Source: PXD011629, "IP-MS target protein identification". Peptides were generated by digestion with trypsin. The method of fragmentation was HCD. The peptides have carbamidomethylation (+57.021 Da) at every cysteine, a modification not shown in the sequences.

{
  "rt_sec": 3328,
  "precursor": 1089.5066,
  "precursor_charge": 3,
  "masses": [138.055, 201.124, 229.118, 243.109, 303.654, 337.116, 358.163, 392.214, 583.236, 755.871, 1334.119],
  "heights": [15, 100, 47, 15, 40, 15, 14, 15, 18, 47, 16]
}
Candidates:
1. TVWHAMYSHNVKCQSGRNFIDETGCLR, 0.60
2. something else, 0.40
Observed mass: 3265.498 Da
Matched peaks: 201.124 b2, 229.118 internal ID, 303.654 y5 2+, 358.163 internal IDE